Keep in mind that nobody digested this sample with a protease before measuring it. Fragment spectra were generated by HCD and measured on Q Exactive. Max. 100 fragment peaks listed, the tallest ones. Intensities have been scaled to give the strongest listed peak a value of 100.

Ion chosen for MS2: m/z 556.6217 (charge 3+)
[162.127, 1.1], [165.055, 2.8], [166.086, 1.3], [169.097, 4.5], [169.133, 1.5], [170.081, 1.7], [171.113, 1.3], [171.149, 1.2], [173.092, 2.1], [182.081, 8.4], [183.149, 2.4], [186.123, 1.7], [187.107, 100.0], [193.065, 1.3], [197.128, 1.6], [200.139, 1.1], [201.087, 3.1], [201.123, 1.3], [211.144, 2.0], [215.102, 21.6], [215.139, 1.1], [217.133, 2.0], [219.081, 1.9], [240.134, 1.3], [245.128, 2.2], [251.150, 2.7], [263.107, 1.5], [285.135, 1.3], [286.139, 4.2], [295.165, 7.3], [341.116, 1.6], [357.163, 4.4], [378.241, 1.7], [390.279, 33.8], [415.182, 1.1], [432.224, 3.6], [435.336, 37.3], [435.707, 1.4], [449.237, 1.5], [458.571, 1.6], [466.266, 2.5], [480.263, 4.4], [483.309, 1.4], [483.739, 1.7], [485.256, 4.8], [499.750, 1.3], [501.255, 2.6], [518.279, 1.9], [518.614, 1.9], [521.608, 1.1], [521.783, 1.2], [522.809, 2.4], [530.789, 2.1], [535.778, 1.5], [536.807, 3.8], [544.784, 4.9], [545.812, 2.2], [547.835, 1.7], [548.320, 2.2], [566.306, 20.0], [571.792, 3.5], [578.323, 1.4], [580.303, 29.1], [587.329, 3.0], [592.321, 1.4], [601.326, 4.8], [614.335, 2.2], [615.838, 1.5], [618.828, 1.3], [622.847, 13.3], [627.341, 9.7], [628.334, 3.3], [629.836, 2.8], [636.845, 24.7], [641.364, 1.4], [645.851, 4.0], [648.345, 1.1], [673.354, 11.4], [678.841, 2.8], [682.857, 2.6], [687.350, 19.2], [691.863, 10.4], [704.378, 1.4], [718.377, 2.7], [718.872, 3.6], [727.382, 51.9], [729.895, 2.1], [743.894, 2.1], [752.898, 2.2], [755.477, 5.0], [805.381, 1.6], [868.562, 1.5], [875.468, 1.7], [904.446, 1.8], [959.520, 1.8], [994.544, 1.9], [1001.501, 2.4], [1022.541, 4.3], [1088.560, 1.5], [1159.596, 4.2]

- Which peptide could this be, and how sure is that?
  * DVAEYKRLNFHLY 99%

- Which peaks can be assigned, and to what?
  - 171.113: internal VA
- 173.092: internal AE-CO
- 182.081: y_1
- 187.107: a_2
- 201.087: internal AE
- 215.102: b_2
- 251.150: internal HL
- 285.135: internal FH
- 286.139: b_3
- 295.165: y_2
- 415.182: b_4
- 432.224: y_3
- 485.256: y_11³⁺
- 518.279: y_12³⁺
- 518.614: y_12³⁺ 13C
- 545.812: y_8²⁺
- 627.341: y_9²⁺
- 678.841: b_11-NH3²⁺
- 682.857: y_10-H2O²⁺
- 687.350: b_11²⁺
- 691.863: y_10²⁺
- 718.377: y_11-H2O²⁺
- 718.872: y_11-NH3²⁺
- 727.382: y_11²⁺
- 743.894: b_12²⁺